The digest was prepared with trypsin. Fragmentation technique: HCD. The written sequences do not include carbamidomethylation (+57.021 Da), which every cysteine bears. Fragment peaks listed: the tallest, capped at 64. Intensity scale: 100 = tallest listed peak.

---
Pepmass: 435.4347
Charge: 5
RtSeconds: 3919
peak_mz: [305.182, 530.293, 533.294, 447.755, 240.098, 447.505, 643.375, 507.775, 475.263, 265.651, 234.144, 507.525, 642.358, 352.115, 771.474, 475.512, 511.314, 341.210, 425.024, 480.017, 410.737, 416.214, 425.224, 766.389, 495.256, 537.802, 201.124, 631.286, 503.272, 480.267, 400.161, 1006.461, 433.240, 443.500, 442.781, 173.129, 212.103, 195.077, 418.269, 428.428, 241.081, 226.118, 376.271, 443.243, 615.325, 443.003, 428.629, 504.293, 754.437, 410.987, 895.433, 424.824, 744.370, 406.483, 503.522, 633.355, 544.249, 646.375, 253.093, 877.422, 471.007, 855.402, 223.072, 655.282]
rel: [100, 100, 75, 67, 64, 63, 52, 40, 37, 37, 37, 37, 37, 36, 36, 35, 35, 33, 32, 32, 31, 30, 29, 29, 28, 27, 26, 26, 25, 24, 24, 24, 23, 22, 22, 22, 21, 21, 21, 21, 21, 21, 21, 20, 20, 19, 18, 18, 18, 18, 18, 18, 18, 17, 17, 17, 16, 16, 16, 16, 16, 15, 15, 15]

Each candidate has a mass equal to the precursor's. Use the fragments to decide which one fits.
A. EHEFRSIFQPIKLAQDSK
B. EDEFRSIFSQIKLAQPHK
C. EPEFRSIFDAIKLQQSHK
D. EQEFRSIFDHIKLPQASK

D.

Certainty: 99%
Assignments:
| m/z | ion |
|---|---|
| 234.144 | y(2)+ |
| 305.182 | y(3)+ |
| 433.240 | y(4)+ |
| 530.293 | y(5)+ |
| 265.651 | y(5)++ |
| 643.375 | y(6)+ |
| 771.474 | y(7)+ |
| 442.781 | y(8)++ |
| 511.314 | y(9)++ |
| 341.210 | y(9)+++ |
| 642.358 | y(11)++ |
| 416.214 | y(4)-NH3+ |
| 754.437 | y(7)-NH3+ |
| 633.355 | y(11)-H2O++ |
| 240.098 | b(2)-H2O+ |
| 241.081 | b(2)-NH3+ |
| 400.161 | int FDH |
| 504.293 | int FRSI |